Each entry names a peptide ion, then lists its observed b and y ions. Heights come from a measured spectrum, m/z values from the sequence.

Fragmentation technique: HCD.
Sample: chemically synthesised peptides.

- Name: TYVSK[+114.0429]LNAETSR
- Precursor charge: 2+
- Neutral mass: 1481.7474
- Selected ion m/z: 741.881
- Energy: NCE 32
mass	Height %	ion
175.1190	6	y1
262.1510	6	y2
265.1183	69	b2
363.1987	12	y3
364.1867	11	b3
451.2187	3	b4
492.2412	10	y4
516.7753	8	y8 2+
560.2913	14	y9 2+
563.2784	17	y5
609.8255	10	y10 2+
677.3213	53	y6
691.3572	2	y11 2+
693.3566	3	b5
790.4053	71	y7
806.4407	3	b6
1032.5432	25	y8
1119.5753	100	y9
1120.5634	28	b9
1218.6437	41	y10
END

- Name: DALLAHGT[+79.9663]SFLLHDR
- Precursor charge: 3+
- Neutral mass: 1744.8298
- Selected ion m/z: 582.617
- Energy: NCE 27
mass	Height %	ion
175.1190	18	y1
187.0713	50	b2
214.1060	15	y3 2+
270.6481	16	y4 2+
290.1459	14	y2
300.1554	61	b3
327.1901	16	y5 2+
400.7243	6	y6 2+
413.2395	19	b4
427.2048	59	y3
444.2403	11	y7 2+
540.2889	72	y4
563.2581	6	y9 2+
621.3355	10	b6
631.7875	54	y10 2+
653.3729	28	y5
667.3061	97	y11 2+
723.8481	100	y12 2+
780.3901	72	y13 2+
800.4413	13	y6
887.4734	15	y7
946.4030	6	b9
1093.4714	19	b10
1125.5089	6	y9
1206.5554	7	b11
END

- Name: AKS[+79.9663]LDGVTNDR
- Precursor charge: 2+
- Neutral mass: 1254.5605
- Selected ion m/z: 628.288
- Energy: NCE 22
mass	Height %	ion
175.1190	26	y1
200.1394	79	b2
367.1377	10	b3
404.1888	9	y3
505.2365	53	y4
592.7690	17	y10 2+
595.2487	54	b5
604.3049	12	y5
661.3264	100	y6
751.3386	20	b7
776.3533	49	y7
889.4374	26	y8
1056.4358	76	y9
1081.4562	14	b10
END

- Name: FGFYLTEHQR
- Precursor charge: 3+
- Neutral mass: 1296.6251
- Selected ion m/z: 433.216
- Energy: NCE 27
mass	Height %	ion
175.1190	9	y1
205.0972	37	b2
220.6219	5	y3 2+
285.1432	1	y4 2+
303.1775	14	y2
335.6670	19	y5 2+
352.1656	5	b3
392.2090	36	y6 2+
440.2365	28	y3
473.7407	65	y7 2+
547.2749	34	y8 2+
569.2791	33	y4
575.7856	85	y9 2+
670.3267	100	y5
783.4108	69	y6
946.4741	24	y7
END

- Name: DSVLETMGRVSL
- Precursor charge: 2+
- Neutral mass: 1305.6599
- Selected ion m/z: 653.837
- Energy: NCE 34
mass	Height %	ion
132.1019	27	y1
203.0663	23	b2
219.1339	19	y2
302.1347	47	b3
415.2187	11	b4
474.3035	5	y4
495.2397	4	b9 2+
531.3250	46	y5
544.2613	2	b5
662.3654	38	y6
763.4131	94	y7
892.4557	100	y8
989.4720	11	b9
1005.5397	72	y9
1088.5405	5	b10
END

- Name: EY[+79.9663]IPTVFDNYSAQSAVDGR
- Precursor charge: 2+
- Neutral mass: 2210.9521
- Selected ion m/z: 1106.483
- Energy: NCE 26
mass	Height %	ion
175.1190	4	y1
232.1404	19	y2
347.1674	14	y3
373.0795	28	b2
446.2358	6	y4
486.1636	48	b3
604.3049	14	y6
732.3635	13	y7
783.3325	22	b6
803.4006	8	y8
863.9052	100	y16 2+
890.4326	22	y9
920.4472	22	y17 2+
1053.4960	11	y10
1167.5389	7	y11
1282.5658	34	y12
1429.6343	67	y13
1528.7026	19	y14
1726.8031	38	y16
END

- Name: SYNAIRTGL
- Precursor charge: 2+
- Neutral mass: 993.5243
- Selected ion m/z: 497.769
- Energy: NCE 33
mass	Height %	ion
132.1019	4	y1
189.1234	2	y2
251.1026	13	b2
290.1711	2	y3
365.1456	5	b3
432.2221	1	b8 2+
436.1827	3	b4
446.2722	17	y4
559.3562	28	y5
630.3933	35	y6
705.3679	2	b6
744.4363	100	y7
863.4370	2	b8
END